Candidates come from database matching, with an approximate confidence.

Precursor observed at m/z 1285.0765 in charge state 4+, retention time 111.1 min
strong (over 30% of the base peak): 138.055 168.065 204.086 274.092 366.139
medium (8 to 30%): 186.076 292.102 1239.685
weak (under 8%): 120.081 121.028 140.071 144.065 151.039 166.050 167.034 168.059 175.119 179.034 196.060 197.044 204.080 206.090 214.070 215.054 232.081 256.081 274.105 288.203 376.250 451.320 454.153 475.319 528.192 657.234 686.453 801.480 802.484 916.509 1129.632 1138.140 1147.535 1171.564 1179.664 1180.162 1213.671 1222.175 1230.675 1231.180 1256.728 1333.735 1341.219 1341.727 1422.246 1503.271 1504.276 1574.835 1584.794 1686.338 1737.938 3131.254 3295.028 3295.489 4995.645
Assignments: y(1)+ = 175.119; y(2)+ = 288.203; y(6)+ = 686.453; y(7)+ = 801.480; y(8)+ = 916.509; y(11)+ = 1256.728; b(1)+ = 376.250; b(2)+ = 475.319; y(11)-NH3+ = 1239.685; ox HexNAc fragment = 138.055; ox HexNAc fragment = 144.065; ox HexNAc-2H2O = 168.065; ox HexNAc-H2O = 186.076; ox HexNAc = 204.086; ox NeuAc-H2O = 274.092; ox NeuAc = 292.102; ox HexHexNAc = 366.139; ox Hex2HexNAc = 528.192; ox HexHexNAcNeuAc = 657.234; Y0++ = 1138.140; Y2++ = 1341.219; Y3++ = 1422.246; Y4++ = 1503.271; y(7)+ iso1 = 802.484; Y2++ iso1 = 1341.727
Shortlist:
  (tmtpro)-AVN(HexNAc5Hex6NeuAc3)ITSENLIDDVVSLIR with an M+1 precursor (90%)
Modifications: a TMTpro tag on the N-terminus and an N-glycan of composition HexNAc5Hex6NeuAc3 on N3
Bond coverage: 8 of 17
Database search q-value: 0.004
Protein's organism: Homo sapiens
Measured neutral mass: 5136.277 Da (M+1 peak)
Stretches of unproven order: N3-E7, N8-I10, V13-L16

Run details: Sample organism: Homo sapiens. Protein cleavage by trypsin. The mass spectrometer used was Orbitrap Exploris 480, with HCD as the fragmentation method.